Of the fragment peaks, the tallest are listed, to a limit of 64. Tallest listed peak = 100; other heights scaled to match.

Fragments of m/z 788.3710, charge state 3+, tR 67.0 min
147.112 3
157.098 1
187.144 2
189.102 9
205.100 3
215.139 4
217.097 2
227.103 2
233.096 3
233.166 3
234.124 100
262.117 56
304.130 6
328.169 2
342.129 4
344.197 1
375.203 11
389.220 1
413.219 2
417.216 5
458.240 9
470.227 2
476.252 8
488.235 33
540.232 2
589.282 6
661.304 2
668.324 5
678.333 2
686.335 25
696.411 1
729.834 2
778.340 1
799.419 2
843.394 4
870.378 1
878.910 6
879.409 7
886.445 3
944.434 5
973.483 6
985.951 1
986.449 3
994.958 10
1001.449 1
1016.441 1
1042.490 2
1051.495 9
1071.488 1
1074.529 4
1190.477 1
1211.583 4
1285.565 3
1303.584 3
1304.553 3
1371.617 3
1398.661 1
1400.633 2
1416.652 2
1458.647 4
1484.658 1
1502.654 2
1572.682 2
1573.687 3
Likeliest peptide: [+57.0215]-GFITMALNSC[+57.0215]HTSSLPTPEDK
Confidence in the match: likely, 70%
Measured neutral mass: 2362.091 Da
Assignments:
147.112,y1
187.144,IT-CO internal
205.100,TM-CO internal
215.139,IT internal
227.103,PE internal
233.096,TM internal
234.124,a2
262.117,b2
304.130,TMA internal
342.129,PED internal
375.203,b3
417.216,ITMA internal
458.240,b4-H2O
470.227,y4-H2O
476.252,b4
488.235,y4
540.232,PTPED internal
589.282,y5
668.324,y6-H2O
678.333,b6
686.335,y6
729.834,y13++
778.340,y14-NH3++
799.419,y7
843.394,y15++
878.910,y16++
879.409,b16-NH3++
886.445,y8
944.434,y17++
973.483,y9
985.951,y18-H2O++
986.449,y18-NH3++
994.958,y18++
1042.490,b19-H2O++
1051.495,b19++
1074.529,y10
1211.583,y11
1371.617,y12
1458.647,y13
1572.682,y14
1573.687,y14 isotope

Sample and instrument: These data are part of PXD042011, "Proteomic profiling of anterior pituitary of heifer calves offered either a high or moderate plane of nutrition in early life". The sample derives from Bos taurus. Conditions of this sample: material: anterior pituitary; treatment: high plane of nutrition; time: 21 weeks of age. Digest: trypsin. MS2 spectra: HCD, acquired on Q Exactive HF.